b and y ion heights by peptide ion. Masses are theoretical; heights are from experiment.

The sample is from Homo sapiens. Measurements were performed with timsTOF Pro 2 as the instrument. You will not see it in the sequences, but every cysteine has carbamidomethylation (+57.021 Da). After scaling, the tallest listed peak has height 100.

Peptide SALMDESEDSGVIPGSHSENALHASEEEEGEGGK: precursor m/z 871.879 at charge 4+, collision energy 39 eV
1334.5780 ; intensité 72 b13
1311.5812 ; intensité 49 y26++
1258.5182 ; intensité 29 y12
1254.0676 ; intensité 61 y25++
1221.4940 ; intensité 7 b12
1210.5516 ; intensité 43 y24++
1132.5067 ; intensité 65 y22++
1122.4255 ; intensité 16 b11
1121.4594 ; intensité 18 y11
1075.9647 ; intensité 59 y21++
1065.4041 ; intensité 23 b10
1050.4222 ; intensité 62 y10
1027.4384 ; intensité 80 y20++
963.3901 ; intensité 44 y9
886.8821 ; intensité 64 y17++
863.3452 ; intensité 57 b8
778.8448 ; intensité 97 y15++
734.3026 ; intensité 58 b7
705.3050 ; intensité 69 y7
647.2705 ; intensité 54 b6
629.7628 ; intensité 71 y12++
518.2279 ; intensité 80 b5
403.2010 ; intensité 74 b4
272.1605 ; intensité 100 b3

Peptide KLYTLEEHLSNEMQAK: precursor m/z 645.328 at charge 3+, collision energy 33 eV
1014.5255 ; intensité 39 b8
920.4506 ; intensité 69 y8
894.4352 ; intensité 86 b15++
877.4666 ; intensité 39 b7
846.8985 ; intensité 67 y14++
807.3665 ; intensité 97 y7
794.8875 ; intensité 66 b13++
765.3669 ; intensité 76 y13++
593.7797 ; intensité 79 y10++
529.2584 ; intensité 100 y9++

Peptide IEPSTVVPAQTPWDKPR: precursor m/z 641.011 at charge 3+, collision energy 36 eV
1294.6903 ; intensité 50 y11
1195.6218 ; intensité 46 y10
1098.5691 ; intensité 42 y9
1027.5320 ; intensité 25 y8
899.4734 ; intensité 36 y7
839.9492 ; intensité 65 y15++
798.4257 ; intensité 100 y6
791.4229 ; intensité 46 y14++
726.4033 ; intensité 33 b7
701.3729 ; intensité 68 y5
697.3830 ; intensité 62 y12++
647.8488 ; intensité 36 y11++
627.3348 ; intensité 46 b6
598.3146 ; intensité 55 y10++
515.2936 ; intensité 39 y4
514.2696 ; intensité 45 y8++
400.2667 ; intensité 21 y3
399.7165 ; intensité 45 y6++
351.1901 ; intensité 49 y5++
272.1717 ; intensité 51 y2

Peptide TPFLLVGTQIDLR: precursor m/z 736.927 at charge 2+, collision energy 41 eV
1371.7994 ; intensité 3 y12
1274.7467 ; intensité 9 y11
1185.6514 ; intensité 6 b11
1127.6783 ; intensité 14 y10
1014.5942 ; intensité 61 y9
957.5404 ; intensité 7 b9
901.5101 ; intensité 100 y8
829.4818 ; intensité 6 b8
802.4418 ; intensité 96 y7
745.4203 ; intensité 13 y6
728.4341 ; intensité 5 b7
671.4127 ; intensité 15 b6
644.3726 ; intensité 10 y5
572.3442 ; intensité 34 b5
516.3140 ; intensité 5 y4
459.2602 ; intensité 18 b4
403.2299 ; intensité 8 y3
346.1761 ; intensité 7 b3
288.2030 ; intensité 12 y2

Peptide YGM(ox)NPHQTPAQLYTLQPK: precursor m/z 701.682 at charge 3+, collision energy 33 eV
1241.5367 ; intensité 14 b11
1158.6517 ; intensité 21 y10
1113.4781 ; intensité 18 b10
1061.5990 ; intensité 30 y9
990.5619 ; intensité 20 y8
970.4883 ; intensité 29 y17++
945.3883 ; intensité 31 b8
941.9777 ; intensité 23 y16++
868.4600 ; intensité 24 y15++
862.5033 ; intensité 42 y7
844.3406 ; intensité 13 b7
811.4385 ; intensité 10 y14++
809.8696 ; intensité 25 b14++
762.9121 ; intensité 26 y13++
759.3457 ; intensité 19 b13++
749.4192 ; intensité 100 y6
716.2820 ; intensité 24 b6
694.3826 ; intensité 24 y12++
677.8141 ; intensité 35 b12++
630.3533 ; intensité 18 y11++
621.2720 ; intensité 55 b11++
586.3559 ; intensité 28 y5
579.8295 ; intensité 56 y10++
579.2231 ; intensité 20 b5
557.2427 ; intensité 41 b10++
521.7242 ; intensité 41 b9++
495.7846 ; intensité 22 y8++
485.3082 ; intensité 21 y4
482.1704 ; intensité 25 b4
473.1978 ; intensité 70 b8++
431.7553 ; intensité 35 y7++
422.6740 ; intensité 19 b7++
375.2133 ; intensité 31 y6++
372.2242 ; intensité 15 y3
368.1275 ; intensité 19 b3
358.6447 ; intensité 25 b6++
244.1656 ; intensité 37 y2

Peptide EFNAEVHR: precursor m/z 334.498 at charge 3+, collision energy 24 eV
725.3689 ; intensité 71 y6
611.3260 ; intensité 50 y5
540.2889 ; intensité 51 y4
462.1983 ; intensité 30 b4
411.2463 ; intensité 64 y3
312.1779 ; intensité 100 y2

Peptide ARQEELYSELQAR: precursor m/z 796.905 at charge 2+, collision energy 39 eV
1108.5634 ; intensité 74 y9
1106.5112 ; intensité 47 b9
979.5208 ; intensité 31 y8
977.4687 ; intensité 67 b8
866.4366 ; intensité 81 y7
727.3734 ; intensité 93 b6
703.3734 ; intensité 55 y6
614.2892 ; intensité 79 b5
487.2987 ; intensité 90 y4
485.2467 ; intensité 70 b4
356.2041 ; intensité 100 b3

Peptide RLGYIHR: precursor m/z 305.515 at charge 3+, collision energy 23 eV
645.3467 ; intensité 26 y5
603.3613 ; intensité 35 b5
588.3253 ; intensité 40 y4
490.2773 ; intensité 64 b4
425.2619 ; intensité 51 y3
327.2139 ; intensité 95 b3
312.1779 ; intensité 100 y2